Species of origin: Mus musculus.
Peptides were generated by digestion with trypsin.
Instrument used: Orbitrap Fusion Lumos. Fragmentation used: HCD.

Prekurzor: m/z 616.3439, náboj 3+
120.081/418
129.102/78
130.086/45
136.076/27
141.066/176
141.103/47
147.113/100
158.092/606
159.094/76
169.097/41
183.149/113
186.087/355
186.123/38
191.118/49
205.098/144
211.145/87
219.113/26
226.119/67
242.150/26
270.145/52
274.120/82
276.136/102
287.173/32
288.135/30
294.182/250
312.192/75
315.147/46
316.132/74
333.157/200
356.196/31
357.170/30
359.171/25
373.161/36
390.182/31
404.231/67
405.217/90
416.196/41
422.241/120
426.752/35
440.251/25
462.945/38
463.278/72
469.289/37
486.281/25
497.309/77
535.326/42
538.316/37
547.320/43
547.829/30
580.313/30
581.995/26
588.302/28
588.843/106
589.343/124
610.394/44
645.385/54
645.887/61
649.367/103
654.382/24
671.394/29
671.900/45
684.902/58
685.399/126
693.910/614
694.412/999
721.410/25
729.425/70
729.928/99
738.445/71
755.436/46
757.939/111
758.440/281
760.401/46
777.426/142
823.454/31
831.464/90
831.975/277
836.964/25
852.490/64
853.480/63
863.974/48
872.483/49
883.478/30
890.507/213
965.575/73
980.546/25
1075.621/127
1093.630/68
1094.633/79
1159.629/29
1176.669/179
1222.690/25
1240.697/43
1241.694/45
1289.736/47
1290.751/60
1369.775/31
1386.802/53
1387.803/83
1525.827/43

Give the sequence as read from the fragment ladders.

For the precursor at m/z 616.3439 in charge state 3+, the neutral mass is 1846.010 Da.

y series | from C-terminus | start H2O + H+ (19.018):
y1 147.113: +128.095 = K
y2 294.182: +147.069 = F
y3 422.241: +128.059 = Q
y4 535.326: +113.085 = L/I
y5 649.367: +114.041 = N
y6 777.426: +128.059 = Q
y7 890.507: +113.081 = L/I
y8 1075.621: +185.114 = K(+57.02)
y9 1176.669: +101.048 = T
y10 1289.736: +113.067 = L/I
y11 1386.802: +97.066 = P
Last y ion to whole peptide (MH+): 460.22 = an open gap

b ions read from the N-terminal end; the starting point is a proton (1.007):
b2 186.087: +185.080 = a gap (could be A + N, or G + Q, in either order)
b3 333.157: +147.070 = F
b4 390.182: +57.025 = G

Given the precursor mass, the b ion at 390.182 and the y ion at 1386.802 break bonds that are 71.04 apart: A

Sequence with mass gaps: {185.080}FGAPLTK(cam)LQNLQFK. Any L could be I.

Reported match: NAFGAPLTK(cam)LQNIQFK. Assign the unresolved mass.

The gap of 185.080 is NA, calculated 185.080.
Peptide mass: 1846.010 Da (calculated).

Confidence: 90%
Peaks accounted for:
- 120.08: imm(F)
- 129.10: y1-H2O
- 130.09: y1-NH3
- 141.10: internal AP-CO
- 147.11: y1
- 158.09: a2
- 159.09: a2 isotope
- 169.10: internal AP
- 183.15: internal PL-CO
- 186.09: b2
- 191.12: internal AF-CO
- 205.10: internal FG
- 211.15: internal PL
- 219.11: internal AF
- 226.12: internal GAP
- 242.15: internal LQ
- 276.14: internal QF
- 287.17: internal TK(cam)
- 294.18: y2
- 312.19: internal PLT
- 315.15: b3-H2O
- 316.13: b3-NH3
- 333.16: b3
- 356.20: internal LQN
- 390.18: b4
- 404.23: y3-H2O
- 405.22: y3-NH3
- 422.24: y3
- 497.31: internal PLTK(cam)
- 535.33: y4
- 538.32: y8 2+
- 588.84: y9 2+
- 589.34: y9 2+ isotope
- 610.39: internal PLTK(cam)L
- 645.39: y10 2+
- 645.89: y10 2+ isotope
- 649.37: y5
- 684.90: y11-H2O 2+
- 685.40: y11-NH3 2+
- 693.91: y11 2+
- 694.41: y11 2+ isotope
- 729.43: y12 2+
- 729.93: y12 2+ isotope
- 757.94: y13 2+
- 760.40: y6-NH3
- 777.43: y6
- 831.46: y14 2+
- 890.51: y7
- 1075.62: y8
- 1159.63: y9-NH3
- 1176.67: y9
- 1289.74: y10
- 1369.78: y11-NH3
- 1386.80: y11
- 1387.80: y11 isotope